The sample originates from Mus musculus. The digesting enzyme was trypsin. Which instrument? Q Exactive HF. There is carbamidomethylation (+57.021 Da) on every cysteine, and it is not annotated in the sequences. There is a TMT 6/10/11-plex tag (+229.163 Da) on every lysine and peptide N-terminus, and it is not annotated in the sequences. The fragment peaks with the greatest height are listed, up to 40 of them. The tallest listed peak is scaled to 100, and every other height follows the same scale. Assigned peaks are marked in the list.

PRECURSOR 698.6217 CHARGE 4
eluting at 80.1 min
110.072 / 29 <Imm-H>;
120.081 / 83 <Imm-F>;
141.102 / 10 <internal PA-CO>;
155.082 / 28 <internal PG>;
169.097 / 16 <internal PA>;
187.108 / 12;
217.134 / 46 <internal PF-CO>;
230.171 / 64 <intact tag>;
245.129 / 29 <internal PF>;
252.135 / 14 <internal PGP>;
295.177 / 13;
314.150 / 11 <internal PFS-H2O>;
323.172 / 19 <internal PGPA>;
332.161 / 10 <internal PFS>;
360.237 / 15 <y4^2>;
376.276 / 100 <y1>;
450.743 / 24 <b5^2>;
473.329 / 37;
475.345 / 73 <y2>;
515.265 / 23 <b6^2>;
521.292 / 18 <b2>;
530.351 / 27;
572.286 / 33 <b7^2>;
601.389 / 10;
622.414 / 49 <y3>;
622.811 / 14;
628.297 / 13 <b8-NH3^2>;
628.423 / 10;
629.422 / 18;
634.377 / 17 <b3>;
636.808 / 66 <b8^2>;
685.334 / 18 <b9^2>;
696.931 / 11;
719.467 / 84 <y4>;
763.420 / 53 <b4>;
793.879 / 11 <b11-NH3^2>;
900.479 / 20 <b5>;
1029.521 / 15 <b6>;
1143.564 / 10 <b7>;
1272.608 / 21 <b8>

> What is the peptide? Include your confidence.
- YQLEHENEPFSPGPAFPFVK: 99%

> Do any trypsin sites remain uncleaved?
No missed sites.

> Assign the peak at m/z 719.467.
You are looking at y4 at m/z 719.467, which corresponds to the last 4 residues (PFVK), charge 1+.

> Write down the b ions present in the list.
b2, b3, b4, b5, b6, b7, b8 and b9.